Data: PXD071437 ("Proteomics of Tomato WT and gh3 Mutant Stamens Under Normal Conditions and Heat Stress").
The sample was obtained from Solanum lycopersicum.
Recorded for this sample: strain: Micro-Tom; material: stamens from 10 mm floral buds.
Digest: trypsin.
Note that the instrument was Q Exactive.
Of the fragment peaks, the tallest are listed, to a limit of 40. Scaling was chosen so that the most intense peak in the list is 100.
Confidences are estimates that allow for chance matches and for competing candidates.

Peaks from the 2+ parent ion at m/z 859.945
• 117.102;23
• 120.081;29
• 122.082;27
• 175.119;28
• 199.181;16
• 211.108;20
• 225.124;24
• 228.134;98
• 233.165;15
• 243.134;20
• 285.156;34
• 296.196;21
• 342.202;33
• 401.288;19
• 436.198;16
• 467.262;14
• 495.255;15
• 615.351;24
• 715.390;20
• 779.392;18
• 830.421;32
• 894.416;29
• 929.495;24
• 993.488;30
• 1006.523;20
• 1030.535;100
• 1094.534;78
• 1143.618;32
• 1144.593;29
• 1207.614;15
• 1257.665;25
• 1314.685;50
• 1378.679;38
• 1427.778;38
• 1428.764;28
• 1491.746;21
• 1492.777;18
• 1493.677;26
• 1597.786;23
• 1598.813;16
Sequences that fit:
  VQLGNITVDMVLGGM[Oxidation]R - 85%
  something unlisted - 15%
Intensity explained: 59%; Backbone bonds with an ion: 9 of 15; From protein: Citrate synthase (LOC101249011, A0A3Q7EHA9); Protein's organism: Solanum lycopersicum
Assignments:
- y1+, 175.119
- y4+, 436.198
- y7+, 779.392
- y8+, 894.416
- y9+, 993.488
- y10+, 1094.534
- y11+, 1207.614
- y13+, 1378.679
- y14+, 1491.746
- b2+, 228.134
- y7-CH4SO+, 715.390
- y8-CH4SO+, 830.421
- y10-CH4SO+, 1030.535
- y11-CH4SO+, 1143.618
- y12-CH4SO+, 1257.665
- y13-CH4SO+, 1314.685
- b2-NH3+, 211.108
- b5-NH3+, 495.255
- int. LGN, 285.156